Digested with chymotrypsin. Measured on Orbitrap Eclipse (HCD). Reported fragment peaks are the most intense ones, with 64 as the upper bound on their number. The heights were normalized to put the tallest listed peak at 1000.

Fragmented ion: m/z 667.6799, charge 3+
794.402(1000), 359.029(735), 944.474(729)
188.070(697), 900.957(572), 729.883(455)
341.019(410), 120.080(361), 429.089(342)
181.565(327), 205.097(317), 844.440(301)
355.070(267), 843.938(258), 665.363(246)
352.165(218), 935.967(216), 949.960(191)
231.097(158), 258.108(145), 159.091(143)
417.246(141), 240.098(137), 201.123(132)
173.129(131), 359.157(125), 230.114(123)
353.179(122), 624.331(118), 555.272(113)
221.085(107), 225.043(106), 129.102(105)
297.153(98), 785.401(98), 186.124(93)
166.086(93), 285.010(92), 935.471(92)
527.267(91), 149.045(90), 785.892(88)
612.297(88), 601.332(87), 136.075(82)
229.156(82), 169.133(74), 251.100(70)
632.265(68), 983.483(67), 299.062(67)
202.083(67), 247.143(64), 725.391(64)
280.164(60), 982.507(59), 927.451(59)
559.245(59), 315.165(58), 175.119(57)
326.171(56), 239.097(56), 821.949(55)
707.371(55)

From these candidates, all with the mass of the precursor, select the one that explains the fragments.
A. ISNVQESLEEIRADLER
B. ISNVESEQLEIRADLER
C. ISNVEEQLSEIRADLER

The answer is ISNVEEQLSEIRADLER, option C.

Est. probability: 0.99
Peak assignments: 173.129 is a2, 175.119 is y1, 201.123 is b2, 297.153 is b3-H2O, 315.165 is b3, 417.246 is y3, 601.332 is y10++, 665.363 is y11++, 729.883 is y12++, 785.401 is y13-H2O++, 785.892 is y13-NH3++, 794.402 is y13++, 843.938 is y14++, 844.440 is y14++ 13C, 900.957 is y15++, 935.471 is y16-H2O++, 935.967 is y16-NH3++, 944.474 is y16++